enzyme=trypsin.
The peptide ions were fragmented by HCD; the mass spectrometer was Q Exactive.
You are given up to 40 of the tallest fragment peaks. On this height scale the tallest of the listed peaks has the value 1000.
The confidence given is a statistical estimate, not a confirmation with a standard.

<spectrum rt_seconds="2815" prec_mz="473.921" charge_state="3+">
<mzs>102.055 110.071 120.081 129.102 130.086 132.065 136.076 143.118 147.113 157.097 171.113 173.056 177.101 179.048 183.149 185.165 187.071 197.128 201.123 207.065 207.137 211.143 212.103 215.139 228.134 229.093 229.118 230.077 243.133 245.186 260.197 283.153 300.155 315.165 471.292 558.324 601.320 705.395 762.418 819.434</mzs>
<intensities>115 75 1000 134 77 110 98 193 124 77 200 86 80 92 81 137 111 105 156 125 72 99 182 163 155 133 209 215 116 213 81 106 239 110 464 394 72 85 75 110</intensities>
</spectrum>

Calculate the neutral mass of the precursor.
Mass (neutral) 1418.741 Da, computed as (m/z − 1.00728) × 3.

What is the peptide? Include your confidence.
IGEITSGGFSPNLK (very strong, 99%)

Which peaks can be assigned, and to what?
[(102.055, "Imm-E"), (120.081, "Imm-F"), (129.102, "y1-H2O"), (130.086, "y1-NH3"), (143.118, "a2"), (147.113, "y1"), (171.113, "b2"), (187.071, "GE internal"), (197.128, "IT-H2O internal"), (212.103, "PN internal"), (215.139, "IT internal"), (228.134, "NL internal"), (243.133, "EI internal"), (260.197, "y2"), (300.155, "b3"), (471.292, "y4"), (558.324, "y5"), (601.320, "b6"), (705.395, "y6"), (762.418, "y7"), (819.434, "y8")]